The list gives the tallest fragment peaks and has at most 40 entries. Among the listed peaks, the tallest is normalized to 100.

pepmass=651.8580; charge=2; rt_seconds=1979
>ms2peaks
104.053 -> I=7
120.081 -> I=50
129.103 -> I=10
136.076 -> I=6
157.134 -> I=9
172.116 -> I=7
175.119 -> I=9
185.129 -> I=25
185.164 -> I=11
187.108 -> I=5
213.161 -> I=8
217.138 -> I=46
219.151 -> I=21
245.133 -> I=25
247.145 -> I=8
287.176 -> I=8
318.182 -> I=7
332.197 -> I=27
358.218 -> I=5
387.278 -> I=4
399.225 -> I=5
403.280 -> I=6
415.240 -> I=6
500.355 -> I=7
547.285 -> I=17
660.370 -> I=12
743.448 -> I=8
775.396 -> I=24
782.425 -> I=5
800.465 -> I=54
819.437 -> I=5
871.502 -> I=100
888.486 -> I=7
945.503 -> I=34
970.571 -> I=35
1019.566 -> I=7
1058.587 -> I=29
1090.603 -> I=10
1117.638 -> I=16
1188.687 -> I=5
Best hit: MILGIDIGGANTK (near certain, 99%)
Molecular formula: C56H99N15O18S; Calculated monoisotopic mass: 1301.7013 Da; Error: +0.1 ppm; Share of listed intensity explained: 33%; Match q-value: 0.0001; Protein match: Conserved archaeal protein (MMP0072, Q6M145); Protein's organism: Methanococcus maripaludis; Neutral mass: 1301.701 Da; Residues whose order the peaks leave open: M1-I2, G8-K13
Fragment assignments: 104.053 -> M immonium | 129.103 -> y1-18 | 217.138 -> a2 | 245.133 -> b2 | 358.218 -> b3 | 399.225 -> internal-LGID | 415.240 -> b4 | 547.285 -> y6 | 660.370 -> y7 | 775.396 -> y8 | 888.486 -> y9 | 945.503 -> y10 | 1058.587 -> y11
Another precursor seems to contribute: LAFVAGNELIVR/2 at m/z 651.38, with 175.119 -> y1 | 185.129 -> b2 | 332.197 -> b3 | 500.355 -> y4 | 743.448 -> y6 | 800.465 -> y7 | 871.502 -> y8 | 970.571 -> y9 | 1117.638 -> y10

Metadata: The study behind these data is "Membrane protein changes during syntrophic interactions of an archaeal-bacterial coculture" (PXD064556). Species listed for the study: Nitratidesulfovibrio vulgaris str. Hildenborough and Methanococcus maripaludis S2. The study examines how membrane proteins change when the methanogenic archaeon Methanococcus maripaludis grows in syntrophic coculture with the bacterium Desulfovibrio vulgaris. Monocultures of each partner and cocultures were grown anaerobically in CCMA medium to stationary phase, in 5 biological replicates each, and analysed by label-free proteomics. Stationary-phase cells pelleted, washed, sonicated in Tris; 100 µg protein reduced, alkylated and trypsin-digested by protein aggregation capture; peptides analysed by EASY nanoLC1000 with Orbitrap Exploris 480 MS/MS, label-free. Sample conditions: treatment: monoculture; material: whole cells; medium: CCMA medium, anaerobic, 37 °C; time: stationary phase. Protease for the digest: trypsin. Precursors were fragmented using HCD; instrument: Orbitrap Exploris 480.